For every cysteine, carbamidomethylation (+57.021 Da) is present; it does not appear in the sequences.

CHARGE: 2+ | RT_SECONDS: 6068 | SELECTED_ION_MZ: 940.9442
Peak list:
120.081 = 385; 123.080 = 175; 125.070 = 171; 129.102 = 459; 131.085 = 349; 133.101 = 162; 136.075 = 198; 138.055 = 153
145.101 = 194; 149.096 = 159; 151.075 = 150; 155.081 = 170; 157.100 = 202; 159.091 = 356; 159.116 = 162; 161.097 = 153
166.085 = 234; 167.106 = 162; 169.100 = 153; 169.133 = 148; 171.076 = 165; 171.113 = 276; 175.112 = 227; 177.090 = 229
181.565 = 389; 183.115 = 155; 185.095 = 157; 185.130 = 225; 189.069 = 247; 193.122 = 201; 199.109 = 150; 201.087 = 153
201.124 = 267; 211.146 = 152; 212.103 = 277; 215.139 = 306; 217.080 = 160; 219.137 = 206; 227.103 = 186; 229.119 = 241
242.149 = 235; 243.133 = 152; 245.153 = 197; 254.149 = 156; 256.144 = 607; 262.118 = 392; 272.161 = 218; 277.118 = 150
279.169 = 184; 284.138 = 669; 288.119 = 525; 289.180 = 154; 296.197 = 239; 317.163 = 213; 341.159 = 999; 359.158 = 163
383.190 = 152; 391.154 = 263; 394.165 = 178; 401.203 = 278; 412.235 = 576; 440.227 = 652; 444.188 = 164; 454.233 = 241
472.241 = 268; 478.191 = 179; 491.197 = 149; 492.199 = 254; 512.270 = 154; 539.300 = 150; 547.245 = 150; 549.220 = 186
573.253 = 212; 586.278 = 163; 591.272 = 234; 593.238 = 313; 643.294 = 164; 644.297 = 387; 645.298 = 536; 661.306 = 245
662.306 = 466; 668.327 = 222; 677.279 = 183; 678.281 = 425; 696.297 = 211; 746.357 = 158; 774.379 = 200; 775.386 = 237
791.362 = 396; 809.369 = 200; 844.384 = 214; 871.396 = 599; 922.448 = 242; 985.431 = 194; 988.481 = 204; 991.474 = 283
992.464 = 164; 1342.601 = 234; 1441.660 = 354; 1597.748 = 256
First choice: PWGVVEVENPEHNDFL
Reliability: high, 99%
Molecular formula: C86H121N21O27; Mass error: -0.1 ppm; Intensity explained: 29%; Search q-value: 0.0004; Source protein: Septin-2 (SEPTIN2, Q15019); Protein positions: 259-274; Organism: Homo sapiens; Measured neutral mass: 1879.874 Da; Order not fixed by the main ion series: P1-W2, V7-E8, P10-E11, H12-D14, F15-L16
Fragment matches:
120.08  immonium F
159.09  immonium W
256.14  a2
279.17  y2
284.14  b2
341.16  b3
412.24  a4
440.23  b4
539.30  b5
549.22  y9-NH3²⁺
645.30  y5
668.33  b6
871.40  y7
985.43  y8
992.46  b9-H2O
1342.60  y11
1441.66  y12
1597.75  y14

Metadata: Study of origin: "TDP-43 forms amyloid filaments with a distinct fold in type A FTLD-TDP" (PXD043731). Organism: Homo sapiens. The peptides result from digestion with chymotrypsin. The measurements used Orbitrap Eclipse as the mass spectrometer and HCD for fragmentation.